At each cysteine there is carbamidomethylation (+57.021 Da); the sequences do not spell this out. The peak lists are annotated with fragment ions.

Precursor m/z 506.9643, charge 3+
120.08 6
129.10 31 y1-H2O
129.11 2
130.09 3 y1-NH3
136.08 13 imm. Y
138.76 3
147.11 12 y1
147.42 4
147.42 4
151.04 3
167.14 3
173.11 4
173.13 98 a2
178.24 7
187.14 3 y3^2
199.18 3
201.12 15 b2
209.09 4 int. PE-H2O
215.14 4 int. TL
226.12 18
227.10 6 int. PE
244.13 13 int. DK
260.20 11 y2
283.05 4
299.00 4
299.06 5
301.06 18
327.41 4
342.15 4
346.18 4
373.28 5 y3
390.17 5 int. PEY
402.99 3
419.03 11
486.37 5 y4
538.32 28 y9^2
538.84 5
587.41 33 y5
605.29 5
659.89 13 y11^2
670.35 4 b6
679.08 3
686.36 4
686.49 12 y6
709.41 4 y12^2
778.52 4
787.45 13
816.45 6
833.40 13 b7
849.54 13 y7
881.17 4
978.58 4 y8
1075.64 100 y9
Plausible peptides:
1. TVDKPEYVTLLLK	firm
Modifications: none; Error: +0.4 ppm; Backbone bonds with an ion: 11 of 12; Observed mass: 1517.871 Da

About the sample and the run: Organisms in this study: Spodoptera frugiperda and Trichoplusia ni. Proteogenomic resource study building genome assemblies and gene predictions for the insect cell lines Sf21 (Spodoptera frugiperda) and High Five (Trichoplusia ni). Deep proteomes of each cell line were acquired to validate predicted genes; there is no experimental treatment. Recorded for this sample: strain: High Five; material: cells; extract: tryptic peptides, high pH reversed-phase prefractionated; method: MaxQuant Andromeda peak list, HCD FTMS. The sample was digested using trypsin. Where isotope peaks gave a fragment's charge, it was converted to its singly charged m/z.